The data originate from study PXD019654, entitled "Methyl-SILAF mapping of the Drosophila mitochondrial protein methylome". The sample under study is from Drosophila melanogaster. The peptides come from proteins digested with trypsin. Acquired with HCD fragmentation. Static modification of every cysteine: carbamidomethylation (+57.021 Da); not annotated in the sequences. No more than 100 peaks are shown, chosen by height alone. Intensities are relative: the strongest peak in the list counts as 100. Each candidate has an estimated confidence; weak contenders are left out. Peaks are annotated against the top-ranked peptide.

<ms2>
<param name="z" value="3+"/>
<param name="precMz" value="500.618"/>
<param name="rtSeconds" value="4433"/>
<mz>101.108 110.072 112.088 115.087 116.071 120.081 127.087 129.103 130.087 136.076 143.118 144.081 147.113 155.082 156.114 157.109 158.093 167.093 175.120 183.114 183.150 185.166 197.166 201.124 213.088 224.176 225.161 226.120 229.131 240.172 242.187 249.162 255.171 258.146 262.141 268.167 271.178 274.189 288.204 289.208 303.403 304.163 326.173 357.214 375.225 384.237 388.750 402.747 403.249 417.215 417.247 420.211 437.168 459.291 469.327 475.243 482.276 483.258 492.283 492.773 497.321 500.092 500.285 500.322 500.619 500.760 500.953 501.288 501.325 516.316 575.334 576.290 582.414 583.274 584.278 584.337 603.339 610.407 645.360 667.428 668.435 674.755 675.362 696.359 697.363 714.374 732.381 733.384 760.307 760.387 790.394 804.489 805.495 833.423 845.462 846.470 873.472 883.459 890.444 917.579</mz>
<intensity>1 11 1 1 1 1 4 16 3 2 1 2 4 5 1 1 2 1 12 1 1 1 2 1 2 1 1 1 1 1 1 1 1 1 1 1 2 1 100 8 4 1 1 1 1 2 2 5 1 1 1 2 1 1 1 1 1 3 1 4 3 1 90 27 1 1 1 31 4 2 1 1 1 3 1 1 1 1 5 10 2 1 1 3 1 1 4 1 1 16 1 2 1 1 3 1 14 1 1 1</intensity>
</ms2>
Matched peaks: 101.108 -> imm(K), 110.072 -> imm(H), 112.088 -> imm(R-NH3), 129.103 -> y(1)-H2O, 130.087 -> y(1)-NH3, 136.076 -> imm(Y), 147.113 -> y(1), 167.093 -> y(3)++, 249.162 -> b(4)++, 262.141 -> y(2), 384.237 -> b(3), 402.747 -> b(7)++, 403.249 -> b(7)++ M+1, 417.215 -> y(7)++, 420.211 -> y(4), 437.168 -> internal YSAD, 459.291 -> b(8)++, 469.327 -> a(4), 497.321 -> b(4), 500.619 -> parent+++, 500.953 -> parent+++ M+1, 575.334 -> b(10)-H2O++, 582.414 -> a(5), 583.274 -> y(5), 584.278 -> y(5) M+1, 584.337 -> b(10)++, 610.407 -> b(5), 667.428 -> b(6), 668.435 -> b(6) M+1, 696.359 -> y(6), 697.363 -> y(6) M+1, 804.489 -> b(7), 805.495 -> b(7) M+1, 833.423 -> y(7), 890.444 -> y(8), 917.579 -> b(8)
Sequences that fit:
- RQVIIGHLYSADK [almost certain, 99%]
Theoretical neutral mass: 1498.8256 Da
Matched intensity: 19%
Bonds covered: 10 of 12
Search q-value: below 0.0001
Protein match: LYR motif-containing protein 4 homolog (bcn92, O46098)
Location: 66-78
Species: Drosophila melanogaster
Neutral mass: 1498.832 Da
Order not shown by the fragments: R1-V3